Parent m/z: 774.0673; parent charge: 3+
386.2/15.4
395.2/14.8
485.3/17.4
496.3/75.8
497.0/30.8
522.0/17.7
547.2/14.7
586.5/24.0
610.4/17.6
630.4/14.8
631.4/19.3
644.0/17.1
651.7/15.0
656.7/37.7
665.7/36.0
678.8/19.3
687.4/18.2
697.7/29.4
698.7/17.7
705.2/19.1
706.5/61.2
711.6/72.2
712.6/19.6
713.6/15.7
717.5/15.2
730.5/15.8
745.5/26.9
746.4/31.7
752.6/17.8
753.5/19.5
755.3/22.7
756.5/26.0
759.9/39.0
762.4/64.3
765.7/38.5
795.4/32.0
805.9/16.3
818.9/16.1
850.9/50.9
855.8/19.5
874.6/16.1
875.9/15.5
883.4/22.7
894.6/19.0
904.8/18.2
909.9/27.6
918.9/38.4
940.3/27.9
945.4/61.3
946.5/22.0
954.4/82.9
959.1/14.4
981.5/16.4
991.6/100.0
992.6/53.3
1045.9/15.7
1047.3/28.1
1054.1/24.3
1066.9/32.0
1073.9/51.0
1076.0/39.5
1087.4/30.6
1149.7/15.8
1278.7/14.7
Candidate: VAGWAAMQKVEGTPVWDIFSK
Probability: 0.99
Other possibilities: none
Chemical formula: C108H162N26O29S
Precursor error: +3.4 ppm
Share of listed intensity explained: 38%
Bonds covered: 13 of 20
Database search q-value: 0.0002
Order not fixed by the main ion series: V1-A2, K9-V10, G12-T13, W16-S20
Fragment ions: 991.6 [y8+], 954.4 [y17++], 496.3 [y8++], 992.6 [y8+ M+1], 1076.0 [y19++], 918.9 [y16++], 665.7 [b13++], 795.4 [y6+], 1087.4 [b20++], 1047.3 [y18++], 586.5 [b11++], 883.4 [y15++], 753.5 [y13++], 894.6 [y7+], 687.4 [b7+], 522.0 [b10++], 485.3 [b5+], 1149.7 [y10+], 386.2 [a4+], 717.5 [y19+++], 1278.7 [y11+]

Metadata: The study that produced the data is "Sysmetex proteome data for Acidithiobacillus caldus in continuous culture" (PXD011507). Sample from Acidithiobacillus caldus. Conditions of this sample: strain: DSM 8584; genome: GCF_000175575.2; setting: axenic continuous culture, 38 °C; medium: Mackintosh basal salt medium with 5 mM potassium tetrathionate, pH 2.0. Proteins were proteolysed with trypsin. Which instrument and fragmentation? LTQ Orbitrap Elite and CID. Low-resolution MS/MS; allow 0.5 m/z on fragment masses.